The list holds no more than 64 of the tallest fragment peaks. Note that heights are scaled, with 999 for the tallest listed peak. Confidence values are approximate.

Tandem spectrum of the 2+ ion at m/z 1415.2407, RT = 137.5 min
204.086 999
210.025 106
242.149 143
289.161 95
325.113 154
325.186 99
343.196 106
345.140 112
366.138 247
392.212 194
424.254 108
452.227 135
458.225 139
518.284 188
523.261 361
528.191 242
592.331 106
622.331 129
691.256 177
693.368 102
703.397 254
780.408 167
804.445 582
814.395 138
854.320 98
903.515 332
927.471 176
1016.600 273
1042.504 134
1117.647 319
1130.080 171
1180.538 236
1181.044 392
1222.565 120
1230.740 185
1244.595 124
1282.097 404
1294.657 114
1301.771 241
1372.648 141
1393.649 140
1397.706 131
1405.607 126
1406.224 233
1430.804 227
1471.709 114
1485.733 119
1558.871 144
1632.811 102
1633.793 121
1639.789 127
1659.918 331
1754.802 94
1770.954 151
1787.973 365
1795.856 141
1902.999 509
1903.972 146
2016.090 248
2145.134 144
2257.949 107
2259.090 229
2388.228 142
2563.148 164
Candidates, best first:
  IQTVENELDQTQEALTLVTGKLEEK, very strong, 99%
PTMs: none; Calculated mass: 2828.4655 Da; Precursor mass error: +0.5 ppm; Residues the ladder does not order: I1-Q2, G20-K21, L22-K25
Labelled peaks: 804.445 (y7); 1902.999 (y17); 1787.973 (y16); 903.515 (y8); 1659.918 (y15); 1117.647 (y10); 1016.600 (y9); 703.397 (y6); 2016.090 (y18); 1301.771 (y12); 1406.224 (precursor-H2O²⁺); 1430.804 (y13); 518.284 (y4); 1230.740 (y11); 927.471 (b8); 1130.080 (y20²⁺); 1770.954 (y16-NH3); 1558.871 (y14); 2145.134 (y19); 242.149 (b2); 2388.228 (y21); 1795.856 (b16-H2O); 458.225 (QTVE internal); 814.395 (b7); 1042.504 (b9); 1294.657 (y23²⁺); 345.140 (DQT internal); 424.254 (b4-H2O); 343.196 (b3); 325.186 (b3-H2O)

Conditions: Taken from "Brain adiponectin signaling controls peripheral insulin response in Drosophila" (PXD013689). Origin (species): Drosophila melanogaster. Sample details: material: whole larvae lysate; extract: anti-Myc immunoprecipitation. Peptides were produced with trypsin as the protease. The peptides were measured on Q Exactive.